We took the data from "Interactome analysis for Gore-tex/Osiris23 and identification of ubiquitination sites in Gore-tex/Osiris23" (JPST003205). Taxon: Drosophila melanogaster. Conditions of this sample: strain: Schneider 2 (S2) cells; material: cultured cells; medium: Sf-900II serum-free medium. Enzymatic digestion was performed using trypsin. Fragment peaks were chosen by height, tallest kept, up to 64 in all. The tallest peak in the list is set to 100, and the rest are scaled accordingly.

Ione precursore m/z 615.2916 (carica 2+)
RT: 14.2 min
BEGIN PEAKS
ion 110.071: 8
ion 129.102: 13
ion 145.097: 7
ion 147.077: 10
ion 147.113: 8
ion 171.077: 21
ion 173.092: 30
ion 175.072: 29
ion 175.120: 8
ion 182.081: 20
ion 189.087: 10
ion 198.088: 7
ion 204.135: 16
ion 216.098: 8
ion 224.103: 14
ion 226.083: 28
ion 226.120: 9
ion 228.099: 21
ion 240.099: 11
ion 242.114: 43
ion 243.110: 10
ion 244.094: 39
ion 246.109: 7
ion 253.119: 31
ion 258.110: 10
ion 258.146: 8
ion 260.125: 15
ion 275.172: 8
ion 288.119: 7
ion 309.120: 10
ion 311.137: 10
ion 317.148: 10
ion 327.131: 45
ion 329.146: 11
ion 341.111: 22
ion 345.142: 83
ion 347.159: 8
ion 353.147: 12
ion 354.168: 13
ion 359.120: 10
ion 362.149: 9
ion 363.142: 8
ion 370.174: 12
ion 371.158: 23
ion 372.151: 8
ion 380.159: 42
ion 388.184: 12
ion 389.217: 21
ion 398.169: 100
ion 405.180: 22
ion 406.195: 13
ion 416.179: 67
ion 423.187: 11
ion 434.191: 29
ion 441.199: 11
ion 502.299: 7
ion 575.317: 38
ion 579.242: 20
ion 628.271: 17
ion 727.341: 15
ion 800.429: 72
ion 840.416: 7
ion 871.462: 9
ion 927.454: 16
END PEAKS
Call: ENDAPQPTTTR
Match confidence: 0.99
Elemental formula: C49H80N16O21 | Intensity explained: 18% | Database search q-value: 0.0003 | Neutral mass: 1228.569 Da | Residues the ladder does not order: E1-N2, P5-Q6, P7-T10
Ions assigned: 175.120 -> y1+, 216.098 -> a2+, 226.083 -> b2-H2O+, 244.094 -> b2+, 341.111 -> b3-H2O+, 359.120 -> b3+, 575.317 -> y5+, 800.429 -> y7+, 871.462 -> y8+